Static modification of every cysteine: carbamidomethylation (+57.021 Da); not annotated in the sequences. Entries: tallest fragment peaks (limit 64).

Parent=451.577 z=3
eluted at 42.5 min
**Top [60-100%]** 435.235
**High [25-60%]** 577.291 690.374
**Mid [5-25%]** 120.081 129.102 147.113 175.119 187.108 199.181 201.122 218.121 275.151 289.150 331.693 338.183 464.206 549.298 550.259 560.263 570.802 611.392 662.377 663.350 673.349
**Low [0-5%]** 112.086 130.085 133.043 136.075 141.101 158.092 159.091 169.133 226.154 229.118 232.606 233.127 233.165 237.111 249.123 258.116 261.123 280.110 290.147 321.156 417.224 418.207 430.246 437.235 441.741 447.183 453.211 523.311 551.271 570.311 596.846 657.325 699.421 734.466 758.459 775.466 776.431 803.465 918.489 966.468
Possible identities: {"CFRILLDPYR": "firm, 99%"}
Mods: only the fixed ones
Fragment annotation:
112.086 immonium R-NH3
120.081 immonium F
133.043 a1
136.075 immonium Y
158.092 y1-NH3
175.119 y1
201.122 int LD-CO
218.121 y3++
229.118 int LD
232.606 b3++
233.127 int PY-CO
261.123 int PY
280.110 a2
289.150 b4++
321.156 y2-NH3
338.183 y2
417.224 y3-H2O
418.207 y3-NH3
435.235 y3
447.183 b3-NH3
464.206 b3
523.311 y8++
549.298 a4
550.259 y4
560.263 b4-NH3
577.291 b4
596.846 y9++
662.377 a5
663.350 y5
673.349 b5-NH3
690.374 b5
775.466 a6
776.431 y6
803.465 b6
918.489 b7

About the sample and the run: Sample conditions: run type: standard. The method of fragmentation was HCD. Sample: chemically synthesised peptides.